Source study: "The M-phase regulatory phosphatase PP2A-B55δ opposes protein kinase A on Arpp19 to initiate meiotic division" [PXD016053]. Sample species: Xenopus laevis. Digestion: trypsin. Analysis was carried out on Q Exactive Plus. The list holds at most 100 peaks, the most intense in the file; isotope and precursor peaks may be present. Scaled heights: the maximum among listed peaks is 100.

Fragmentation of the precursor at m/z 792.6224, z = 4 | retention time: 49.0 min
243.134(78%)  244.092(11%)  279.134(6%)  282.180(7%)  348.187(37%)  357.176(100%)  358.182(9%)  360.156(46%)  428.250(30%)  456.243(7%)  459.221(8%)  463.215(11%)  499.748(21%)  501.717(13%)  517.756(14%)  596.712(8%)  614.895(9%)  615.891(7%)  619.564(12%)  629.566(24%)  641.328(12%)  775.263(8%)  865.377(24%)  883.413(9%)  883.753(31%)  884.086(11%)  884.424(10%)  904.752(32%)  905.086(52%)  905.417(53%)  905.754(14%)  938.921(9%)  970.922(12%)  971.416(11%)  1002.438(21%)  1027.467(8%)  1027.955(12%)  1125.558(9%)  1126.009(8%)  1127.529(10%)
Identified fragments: 357.176 b3 | 243.134 b2 | 905.417 y26^3+ 2nd isotope | 905.086 y26^3+ isotope | 360.156 PFD internal | 348.187 y4 | 904.752 y26^3+ | 428.250 a4 | 865.377 y9 | 1002.438 y10 | 905.754 y26^3+ 3rd isotope | 501.717 y10^2+ | 970.922 y19^2+ | 971.416 y19^2+ isotope | 463.215 y5 | 244.092 EN internal | 1127.529 y22^2+ | 938.921 y19-CH4SO^2+ | 358.182 b3 isotope | 1027.467 y20^2+ | 459.221 VPFD internal | 456.243 b4
Putative peptide: IENVPFDVTVLHESPAM[+15.9949]AAQHGMVDDGSGK
Estimated probability: 90%
Mods: oxidation on M17; Calculated mass: 3166.4699 Da; Error: -3.0 ppm; Matched intensity: 73%; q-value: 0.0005